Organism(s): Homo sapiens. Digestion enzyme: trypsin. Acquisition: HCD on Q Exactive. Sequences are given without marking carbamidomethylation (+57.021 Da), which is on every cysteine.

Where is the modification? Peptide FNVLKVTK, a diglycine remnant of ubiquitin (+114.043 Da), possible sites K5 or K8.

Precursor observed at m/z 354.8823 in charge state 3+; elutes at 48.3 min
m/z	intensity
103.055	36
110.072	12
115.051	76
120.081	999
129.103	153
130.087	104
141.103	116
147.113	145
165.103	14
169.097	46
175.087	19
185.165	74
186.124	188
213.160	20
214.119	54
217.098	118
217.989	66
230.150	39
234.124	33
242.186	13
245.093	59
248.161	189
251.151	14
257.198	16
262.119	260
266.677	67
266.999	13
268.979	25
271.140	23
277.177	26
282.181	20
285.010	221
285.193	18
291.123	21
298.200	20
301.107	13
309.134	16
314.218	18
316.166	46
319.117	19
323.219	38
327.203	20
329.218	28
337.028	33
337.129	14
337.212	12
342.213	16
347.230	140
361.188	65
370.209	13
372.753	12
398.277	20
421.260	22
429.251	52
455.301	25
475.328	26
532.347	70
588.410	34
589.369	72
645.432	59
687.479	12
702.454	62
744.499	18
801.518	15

FNVLK[GG]VTK, with K5 as the site. Localization to K5 is in line with y1 at 147.113, y2 at 248.161 and y3 at 347.230; localization to K8 is not.

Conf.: high, 99%
Interpreted peaks: [(120.08, "immonium F"), (129.10, "y1-H2O"), (130.09, "y1-NH3"), (147.11, "y1"), (185.17, "internal VL-CO"), (186.12, "internal NV-CO"), (213.16, "internal VL"), (214.12, "internal NV"), (230.15, "y2-H2O"), (234.12, "a2"), (245.09, "b2-NH3"), (248.16, "y2"), (262.12, "b2"), (314.22, "internal K[GG]V-CO"), (327.20, "internal NVL"), (329.22, "y3-H2O"), (342.21, "internal K[GG]V"), (347.23, "y3"), (361.19, "b3"), (455.30, "internal VLK[GG]"), (589.37, "y4"), (702.45, "y5"), (801.52, "y6")]